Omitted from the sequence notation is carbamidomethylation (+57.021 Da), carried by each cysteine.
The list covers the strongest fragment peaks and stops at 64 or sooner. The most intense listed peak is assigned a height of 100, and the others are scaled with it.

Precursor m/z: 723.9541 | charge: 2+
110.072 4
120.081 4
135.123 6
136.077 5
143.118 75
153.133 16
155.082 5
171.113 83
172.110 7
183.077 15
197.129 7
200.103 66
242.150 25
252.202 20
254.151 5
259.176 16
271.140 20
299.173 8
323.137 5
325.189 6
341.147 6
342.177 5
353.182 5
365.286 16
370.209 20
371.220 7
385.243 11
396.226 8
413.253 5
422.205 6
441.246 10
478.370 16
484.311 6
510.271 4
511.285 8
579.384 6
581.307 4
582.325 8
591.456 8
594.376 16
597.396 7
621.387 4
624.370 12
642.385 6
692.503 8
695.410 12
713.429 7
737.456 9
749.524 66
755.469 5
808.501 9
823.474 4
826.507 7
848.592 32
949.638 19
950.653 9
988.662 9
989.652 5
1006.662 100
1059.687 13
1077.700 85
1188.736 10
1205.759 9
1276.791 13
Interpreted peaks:
mz,ion
153.13,y1 +K(+6)
252.20,y2 +V
365.29,y3 +I
478.37,y4 +L
591.46,y5 +L
692.50,y6 +T
749.52,y7 +G
848.59,y8 +V
949.64,y9 +T
1006.66,y10 +G
1077.70,y11 +A
1205.76,y12 +Q
1276.79,y13 +A
171.11,b2 +AV
242.15,b3 +A
370.21,b4 +Q
441.25,b5 +A
135.12,y1-H2O
1059.69,y11-H2O
1188.74,y12-NH3
594.38,y12-H2O^2
353.18,b4-NH3
581.31,b7-H2O
143.12,a2
413.25,a5
200.10,internal AQ
271.14,internal AQA
299.17,internal VAQ
385.24,internal GTLL
Peptide candidates:
#1 AVAQAGTVGTLLIVK(+6), 0.99
PTMs: a heavy SILAC label on K15 | Chemical formula: C59[13C]6H117N17O19 | Calculated monoisotopic mass: 1445.8913 Da | Explained intensity: 76% | Bond coverage: 13 of 14

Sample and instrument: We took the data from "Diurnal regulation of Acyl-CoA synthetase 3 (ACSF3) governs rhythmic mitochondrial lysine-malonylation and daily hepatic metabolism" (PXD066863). The sample was sourced from Mus musculus. Experimental condition: material: liver; genotype: Acsf3 knockdown (sh-Acsf3); time: 21 hour; extract: anti-malonyl-lysine antibody enrichment; spike-in: heavy SILAC liver reference mix. The enzyme used for digestion was trypsin. MS instrument: Orbitrap Exploris 480 | fragmentation: HCD.